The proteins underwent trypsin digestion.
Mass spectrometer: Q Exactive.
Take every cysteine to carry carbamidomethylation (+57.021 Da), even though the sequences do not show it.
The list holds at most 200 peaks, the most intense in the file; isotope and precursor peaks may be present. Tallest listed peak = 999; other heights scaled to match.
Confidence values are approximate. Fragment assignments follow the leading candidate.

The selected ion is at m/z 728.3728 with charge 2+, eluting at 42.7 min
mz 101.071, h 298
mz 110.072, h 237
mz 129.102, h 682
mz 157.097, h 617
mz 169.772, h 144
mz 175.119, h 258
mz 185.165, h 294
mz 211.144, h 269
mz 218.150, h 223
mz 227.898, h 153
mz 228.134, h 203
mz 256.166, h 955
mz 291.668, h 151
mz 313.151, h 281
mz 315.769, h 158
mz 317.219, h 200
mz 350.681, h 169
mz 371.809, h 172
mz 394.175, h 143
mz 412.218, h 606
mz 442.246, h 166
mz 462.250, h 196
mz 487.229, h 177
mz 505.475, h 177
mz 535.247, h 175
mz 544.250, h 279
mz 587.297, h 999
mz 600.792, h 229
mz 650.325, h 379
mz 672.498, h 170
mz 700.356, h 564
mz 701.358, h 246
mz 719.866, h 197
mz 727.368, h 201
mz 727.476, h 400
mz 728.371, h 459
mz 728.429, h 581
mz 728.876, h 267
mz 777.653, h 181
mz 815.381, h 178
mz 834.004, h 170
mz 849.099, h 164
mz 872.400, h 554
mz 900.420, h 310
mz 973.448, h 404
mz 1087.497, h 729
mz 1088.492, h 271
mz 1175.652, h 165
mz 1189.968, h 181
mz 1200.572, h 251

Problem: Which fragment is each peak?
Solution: [(175.119, "y1"), (462.250, "y4"), (700.356, "y6"), (815.381, "y7"), (872.400, "y8"), (973.448, "y9"), (487.229, "y9²⁺"), (1087.497, "y10"), (544.250, "y10²⁺"), (1200.572, "y11"), (600.792, "y11²⁺"), (650.325, "y12²⁺"), (157.097, "b2"), (256.166, "b3"), (535.247, "y10-H2O²⁺"), (129.102, "a2"), (719.866, "parent-NH3²⁺"), (728.371, "parent²⁺"), (228.134, "internal-IN"), (110.072, "H immonium"), (701.358, "y6 13C"), (728.876, "parent²⁺ 13C"), (1088.492, "y10 13C")]

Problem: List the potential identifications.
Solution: GVVINTGDHTVMGR (high, 99%)

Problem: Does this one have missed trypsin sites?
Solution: None were missed.

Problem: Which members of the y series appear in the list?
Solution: y1, y4, y6, y7, y8, y9, y10, y11 and y12.

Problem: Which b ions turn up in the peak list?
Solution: b2 and b3.

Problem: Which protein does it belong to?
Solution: Sodium/potassium-transporting ATPase subunit alpha (ATP1A1, A0A671YXF5), residues 255 to 268.